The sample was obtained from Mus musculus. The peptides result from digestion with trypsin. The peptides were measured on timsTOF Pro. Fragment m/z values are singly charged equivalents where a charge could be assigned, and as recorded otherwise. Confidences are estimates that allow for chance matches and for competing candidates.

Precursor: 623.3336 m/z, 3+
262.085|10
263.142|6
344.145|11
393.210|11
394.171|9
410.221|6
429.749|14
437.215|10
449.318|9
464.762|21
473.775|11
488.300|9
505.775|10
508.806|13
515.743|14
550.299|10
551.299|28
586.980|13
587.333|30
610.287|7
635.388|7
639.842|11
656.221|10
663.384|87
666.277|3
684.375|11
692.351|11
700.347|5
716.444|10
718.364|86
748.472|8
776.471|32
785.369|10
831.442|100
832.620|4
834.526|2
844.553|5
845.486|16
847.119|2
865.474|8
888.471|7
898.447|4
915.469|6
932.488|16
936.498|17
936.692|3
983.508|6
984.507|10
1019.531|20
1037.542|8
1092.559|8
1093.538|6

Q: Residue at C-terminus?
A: K = lysine.

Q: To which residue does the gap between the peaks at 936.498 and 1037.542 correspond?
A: The spacing of 101.044 matches threonine (T), whose residue mass is 101.048.

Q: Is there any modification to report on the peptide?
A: Yes. On the peptide: carbamidomethylation on C8.

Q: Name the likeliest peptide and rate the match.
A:
#1 ADIHLLIC[+57.0215]TIDDLIDK | confident, 99%

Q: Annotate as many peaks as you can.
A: y4 = 488.300, y6 = 718.364, y7 = 831.442, y8 = 932.488, b4 = 437.215, b5 = 550.299, b6 = 663.384, b7 = 776.471, b8 = 936.498, b9 = 1037.542, y6-H2O = 700.347, y8-NH3 = 915.469, b9-H2O = 1019.531, a6 = 635.388, a7 = 748.472, internal C[+57.0215]T = 262.085, internal IDD = 344.145

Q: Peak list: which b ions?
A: b4, b5, b6, b7, b8 and b9.

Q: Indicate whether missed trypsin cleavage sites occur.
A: No site was missed.

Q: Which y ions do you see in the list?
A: y4, y6, y7 and y8.